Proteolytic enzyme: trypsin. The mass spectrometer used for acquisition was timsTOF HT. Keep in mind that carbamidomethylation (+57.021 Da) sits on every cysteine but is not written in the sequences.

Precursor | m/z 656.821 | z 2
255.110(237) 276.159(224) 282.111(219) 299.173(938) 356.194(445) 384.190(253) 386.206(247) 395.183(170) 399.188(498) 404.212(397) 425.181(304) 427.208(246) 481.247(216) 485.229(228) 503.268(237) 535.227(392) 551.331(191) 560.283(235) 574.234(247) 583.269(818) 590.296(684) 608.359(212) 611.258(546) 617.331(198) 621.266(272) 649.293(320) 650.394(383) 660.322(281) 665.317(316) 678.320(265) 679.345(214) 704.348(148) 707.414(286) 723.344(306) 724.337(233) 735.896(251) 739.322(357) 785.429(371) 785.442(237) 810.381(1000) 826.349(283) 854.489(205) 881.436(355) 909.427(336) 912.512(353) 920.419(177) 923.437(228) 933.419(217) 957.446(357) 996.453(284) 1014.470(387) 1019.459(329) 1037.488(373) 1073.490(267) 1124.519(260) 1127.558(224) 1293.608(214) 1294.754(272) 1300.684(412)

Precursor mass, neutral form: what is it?
The expression (m/z − 1.00728) × 2 evaluates to 1311.627 Da.

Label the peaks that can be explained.
y3 at 276.16 | b3 at 299.17 | b4 at 356.19 | y4-H2O at 386.21 | y4 at 404.21 | internal-GFYG at 425.18 | internal-IGFY at 481.25 | b5 at 503.27 | y5 at 590.30 | b7 at 723.34 | y7 at 810.38 | a8 at 881.44 | b8 at 909.43 | y8 at 957.45 | y9-H2O at 996.45 | y9 at 1014.47 | b9 at 1037.49 | b10 at 1124.52 | y10 at 1127.56

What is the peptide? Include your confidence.
NAIGFYGWQSGL (0.98)

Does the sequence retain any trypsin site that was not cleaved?
None were missed.

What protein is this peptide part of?
Capsid and scaffold protein (A0A6M4B771, Pseudomonas phage), residues 192 to 203.

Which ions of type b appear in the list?
b3, b4, b5, b7, b8, b9 and b10.